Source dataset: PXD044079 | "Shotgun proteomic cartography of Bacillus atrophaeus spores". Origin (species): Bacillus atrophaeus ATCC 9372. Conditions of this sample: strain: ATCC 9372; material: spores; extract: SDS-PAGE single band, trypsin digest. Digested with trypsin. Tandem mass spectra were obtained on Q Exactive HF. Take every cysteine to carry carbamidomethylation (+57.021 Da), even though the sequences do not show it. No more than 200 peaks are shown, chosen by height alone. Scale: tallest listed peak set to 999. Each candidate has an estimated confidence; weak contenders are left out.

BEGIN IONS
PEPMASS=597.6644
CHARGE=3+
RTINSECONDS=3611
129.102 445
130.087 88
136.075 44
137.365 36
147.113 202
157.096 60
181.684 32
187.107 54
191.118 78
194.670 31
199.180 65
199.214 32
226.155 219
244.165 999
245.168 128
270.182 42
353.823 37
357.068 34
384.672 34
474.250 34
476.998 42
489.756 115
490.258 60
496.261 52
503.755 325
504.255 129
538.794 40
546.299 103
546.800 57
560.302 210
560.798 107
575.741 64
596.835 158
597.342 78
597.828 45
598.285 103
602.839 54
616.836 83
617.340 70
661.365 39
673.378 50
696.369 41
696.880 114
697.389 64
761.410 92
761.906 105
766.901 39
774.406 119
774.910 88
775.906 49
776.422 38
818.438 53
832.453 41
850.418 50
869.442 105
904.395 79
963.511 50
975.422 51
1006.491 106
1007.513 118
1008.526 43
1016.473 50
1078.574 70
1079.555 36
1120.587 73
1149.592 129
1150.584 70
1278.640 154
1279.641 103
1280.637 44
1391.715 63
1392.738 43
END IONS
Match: GVIQ(deam)AAGRDHIIISDPK
How sure: very high
Chemical formula: C78H131N23O25
Error: +1.5 ppm
Explained intensity: 56%
Organism: Bacillus atrophaeus
Stretches of unproven order: G1-V2, A6-D9, S14-D15
Peaks accounted for:
* 129.102 = a2
* 130.087 = y1-NH3
* 147.113 = y1
* 157.096 = b2
* 226.155 = y2-H2O
* 244.165 = y2
* 245.168 = y2 M+1
* 270.182 = b3
* 503.755 = b10 2+
* 504.255 = b10 2+ M+1
* 560.302 = b11 2+
* 616.836 = b12 2+
* 617.340 = b12 2+ M+1
* 661.365 = y12 2+
* 673.378 = b13 2+
* 696.880 = y13 2+
* 761.410 = y14 2+
* 761.906 = y14 2+ M+1
* 774.406 = b15 2+
* 774.910 = b15 2+ M+1
* 869.442 = b9
* 1006.491 = b10
* 1392.738 = y13